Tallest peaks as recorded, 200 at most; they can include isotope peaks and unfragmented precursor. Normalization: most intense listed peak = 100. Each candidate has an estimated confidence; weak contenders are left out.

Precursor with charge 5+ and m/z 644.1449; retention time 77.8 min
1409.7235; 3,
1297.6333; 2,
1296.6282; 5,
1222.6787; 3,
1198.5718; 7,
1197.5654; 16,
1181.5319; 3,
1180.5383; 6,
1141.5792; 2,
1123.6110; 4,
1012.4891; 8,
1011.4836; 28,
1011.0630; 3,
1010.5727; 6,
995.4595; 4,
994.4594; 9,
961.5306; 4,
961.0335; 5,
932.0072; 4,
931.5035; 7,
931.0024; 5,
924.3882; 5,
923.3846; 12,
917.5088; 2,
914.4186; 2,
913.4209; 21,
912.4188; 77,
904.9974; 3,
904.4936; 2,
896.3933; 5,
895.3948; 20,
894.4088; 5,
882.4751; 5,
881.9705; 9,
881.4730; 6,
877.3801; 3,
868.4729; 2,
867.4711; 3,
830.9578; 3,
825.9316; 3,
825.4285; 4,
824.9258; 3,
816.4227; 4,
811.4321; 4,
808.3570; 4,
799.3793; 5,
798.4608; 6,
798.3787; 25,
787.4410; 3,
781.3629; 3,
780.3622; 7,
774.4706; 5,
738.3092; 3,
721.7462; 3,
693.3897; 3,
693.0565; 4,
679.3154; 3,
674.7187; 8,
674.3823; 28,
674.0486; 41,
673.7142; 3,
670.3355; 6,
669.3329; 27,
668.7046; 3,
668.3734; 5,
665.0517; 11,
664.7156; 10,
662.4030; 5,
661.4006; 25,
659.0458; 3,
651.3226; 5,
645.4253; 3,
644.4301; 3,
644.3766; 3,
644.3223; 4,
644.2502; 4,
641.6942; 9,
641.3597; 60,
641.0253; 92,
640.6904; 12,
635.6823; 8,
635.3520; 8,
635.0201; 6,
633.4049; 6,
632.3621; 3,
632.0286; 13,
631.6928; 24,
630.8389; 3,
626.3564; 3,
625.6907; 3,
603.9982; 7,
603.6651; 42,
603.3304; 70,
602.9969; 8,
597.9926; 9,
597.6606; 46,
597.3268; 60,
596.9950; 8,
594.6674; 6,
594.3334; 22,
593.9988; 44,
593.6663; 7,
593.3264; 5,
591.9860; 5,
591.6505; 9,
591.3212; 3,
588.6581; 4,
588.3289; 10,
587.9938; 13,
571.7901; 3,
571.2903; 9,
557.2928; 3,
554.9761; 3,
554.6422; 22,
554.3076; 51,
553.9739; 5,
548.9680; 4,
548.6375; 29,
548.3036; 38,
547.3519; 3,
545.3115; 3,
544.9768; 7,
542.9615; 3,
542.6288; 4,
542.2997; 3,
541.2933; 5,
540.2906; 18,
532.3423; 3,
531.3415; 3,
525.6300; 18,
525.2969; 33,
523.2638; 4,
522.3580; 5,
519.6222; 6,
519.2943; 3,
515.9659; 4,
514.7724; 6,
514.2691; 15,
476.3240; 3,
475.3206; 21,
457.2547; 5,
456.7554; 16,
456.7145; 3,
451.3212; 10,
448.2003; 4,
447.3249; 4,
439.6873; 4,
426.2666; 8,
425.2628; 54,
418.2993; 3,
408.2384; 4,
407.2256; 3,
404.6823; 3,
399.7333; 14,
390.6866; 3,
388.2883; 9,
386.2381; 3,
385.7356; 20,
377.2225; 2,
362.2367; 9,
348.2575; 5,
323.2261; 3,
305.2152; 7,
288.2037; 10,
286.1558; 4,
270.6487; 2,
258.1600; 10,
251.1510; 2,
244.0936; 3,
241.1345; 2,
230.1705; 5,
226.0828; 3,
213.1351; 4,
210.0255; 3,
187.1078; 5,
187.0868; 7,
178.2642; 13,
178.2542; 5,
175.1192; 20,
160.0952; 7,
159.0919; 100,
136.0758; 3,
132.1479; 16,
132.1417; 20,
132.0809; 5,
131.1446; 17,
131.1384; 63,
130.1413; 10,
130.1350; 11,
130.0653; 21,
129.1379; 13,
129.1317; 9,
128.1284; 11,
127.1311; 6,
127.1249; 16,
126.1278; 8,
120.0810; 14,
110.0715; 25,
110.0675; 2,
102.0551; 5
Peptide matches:
1) [+304.2071]-GIWHNDNK[+304.2071]SFLVWVNEEDHLR, almost certain
Chemical formula: C134[13C]14H220N36[15N]4O40; Calculated mass: 3215.6762 Da; Precursor mass error: +3.7 ppm; Backbone bonds with an ion: 20 of 20; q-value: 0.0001; Source protein: Creatine kinase M-type (Ckm, P07310); Taxon: Mus musculus; Order taken from the database: none
Matched peaks:
102.0551 → imm(E)
110.0715 → imm(H)
120.0810 → imm(F)
126.1278 → tag reporter
127.1249 → tag reporter
127.1311 → tag reporter
128.1284 → tag reporter
129.1317 → tag reporter
129.1379 → tag reporter
130.1350 → tag reporter
130.1413 → tag reporter
131.1384 → tag reporter
131.1446 → tag reporter
132.1417 → tag reporter
132.1479 → tag reporter
159.0919 → imm(W)
160.0952 → imm(W) 13C
175.1192 → y1
213.1351 → y3^2
226.0828 → internal NE-H2O
244.0936 → internal NE
251.1510 → internal HL
258.1600 → internal VW-CO
270.6487 → y4^2
286.1558 → internal VW
288.2037 → y2
305.2152 → whole tag
362.2367 → b1
390.6866 → y6-H2O^2
399.7333 → b4^2
408.2384 → y3-NH3
425.2628 → y3
426.2666 → y3 13C
447.3249 → a2
448.2003 → y7-NH3^2
456.7145 → y7^2
456.7554 → b5^2
457.2547 → b5^2 13C
475.3206 → b2
476.3240 → b2 13C
514.2691 → b6^2
514.7724 → b6^2 13C
523.2638 → y4-NH3
525.2969 → b8^3
525.6300 → b8^3 13C
540.2906 → y4
541.2933 → y4 13C
542.2997 → y4 13C2
547.3519 → internal NK[+304.2071]
554.3076 → b9^3
554.6422 → b9^3 13C
554.9761 → b9^3 13C2
571.2903 → b7^2
571.7901 → b7^2 13C
603.3304 → b10^3
603.6651 → b10^3 13C
603.9982 → b10^3 13C2
633.4049 → a3
641.0253 → b11^3
641.3597 → b11^3 13C
641.6942 → b11^3 13C2
651.3226 → y5-H2O
661.4006 → b3
662.4030 → b3 13C
669.3329 → y5
670.3355 → y5 13C
674.0486 → b12^3
674.3823 → b12^3 13C
674.7187 → b12^3 13C2
780.3622 → y6-H2O
781.3629 → y6-H2O 13C
787.4410 → b8^2
798.3787 → y6
798.4608 → b4
799.3793 → y6 13C
830.9578 → b9^2
894.4088 → y7-H2O
895.3948 → y7-NH3
896.3933 → y7-NH3 13C
904.4936 → b10^2
904.9974 → b10^2 13C
912.4188 → y7
913.4209 → y7 13C
914.4186 → y7 13C2
961.0335 → b11^2
961.5306 → b11^2 13C
994.4594 → y8-NH3
995.4595 → y8-NH3 13C
1010.5727 → b12^2
1011.4836 → y8
1012.4891 → y8 13C
1141.5792 → b7
1180.5383 → y9-NH3
1181.5319 → y9-NH3 13C
1197.5654 → y9
1198.5718 → y9 13C
1296.6282 → y10
1297.6333 → y10 13C
1409.7235 → y11

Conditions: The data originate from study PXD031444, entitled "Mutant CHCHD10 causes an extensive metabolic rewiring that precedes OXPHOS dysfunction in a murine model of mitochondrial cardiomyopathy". The sample was prepared from Mus musculus. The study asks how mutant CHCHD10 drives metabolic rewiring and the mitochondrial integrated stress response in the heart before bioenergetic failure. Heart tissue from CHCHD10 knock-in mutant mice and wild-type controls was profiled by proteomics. Experimental condition: material: heart. Enzyme: trypsin. Fragmentation by HCD; spectra measured on Orbitrap Fusion Lumos.